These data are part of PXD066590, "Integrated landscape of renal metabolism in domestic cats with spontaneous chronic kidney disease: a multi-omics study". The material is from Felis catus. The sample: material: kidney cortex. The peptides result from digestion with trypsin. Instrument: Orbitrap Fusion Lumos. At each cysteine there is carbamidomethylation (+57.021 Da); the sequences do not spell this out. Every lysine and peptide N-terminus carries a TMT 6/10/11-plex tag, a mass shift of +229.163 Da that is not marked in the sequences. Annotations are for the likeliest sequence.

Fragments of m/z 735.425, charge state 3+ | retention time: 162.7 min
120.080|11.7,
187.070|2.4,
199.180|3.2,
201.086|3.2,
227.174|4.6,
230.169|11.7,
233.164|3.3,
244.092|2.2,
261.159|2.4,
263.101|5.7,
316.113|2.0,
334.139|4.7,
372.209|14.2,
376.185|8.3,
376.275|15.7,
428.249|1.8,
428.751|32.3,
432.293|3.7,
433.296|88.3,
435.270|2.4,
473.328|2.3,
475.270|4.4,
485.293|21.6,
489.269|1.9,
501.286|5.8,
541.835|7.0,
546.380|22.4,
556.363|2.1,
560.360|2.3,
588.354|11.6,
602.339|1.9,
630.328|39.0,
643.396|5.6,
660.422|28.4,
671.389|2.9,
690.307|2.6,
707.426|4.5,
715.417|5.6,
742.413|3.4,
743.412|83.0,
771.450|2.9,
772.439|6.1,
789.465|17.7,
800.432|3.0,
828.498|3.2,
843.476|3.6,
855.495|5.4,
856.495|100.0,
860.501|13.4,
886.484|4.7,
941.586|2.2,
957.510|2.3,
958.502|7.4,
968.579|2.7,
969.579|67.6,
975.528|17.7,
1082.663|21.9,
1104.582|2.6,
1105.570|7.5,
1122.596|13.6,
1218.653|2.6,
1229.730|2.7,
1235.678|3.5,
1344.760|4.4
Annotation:
376.275 y1 +K
433.296 y2 +G
546.380 y3 +L
660.422 y4 +N
789.465 y5 +E
860.501 y6 +A
975.528 y7 +D
1122.596 y8 +F
1235.678 y9 +L
501.286 b3 +N[+0.9840]GV
630.328 b4 +E
743.412 b5 +I
856.495 b6 +L
969.579 b7 +L
1082.663 b8 +L
1229.730 b9 +F
1344.760 b10 +D
643.396 y4-NH3
771.450 y5-H2O
772.439 y5-NH3
843.476 y6-NH3
957.510 y7-H2O
958.502 y7-NH3
1104.582 y8-H2O
1105.570 y8-NH3
1218.653 y9-NH3
715.417 a5
828.498 a6
941.586 a7
187.070 internal DA
199.180 internal IL-CO
201.086 internal AE
227.174 internal IL
233.164 internal LF-CO
244.092 internal EN
261.159 internal LF
263.101 internal FD
316.113 internal DAE
334.139 internal FDA
376.185 internal LFD
489.269 internal LLFD
120.080 imm F
230.169 tag ion
Peptide candidates:
#1 N[+0.9840]GVEILLLFDAENLGK: 95%
Mods: deamidation on N1 | Elemental formula: C95[13C]8H168N20[15N]2O30 | Calculated mass: 2203.2506 Da | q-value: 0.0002 | Source protein: Long-chain-fatty-acid--CoA ligase (ACSL5, A0ABI7W132) | Residues: 279-294 | Neutral mass: 2203.253 Da | Residues whose order the peaks leave open: N1-V3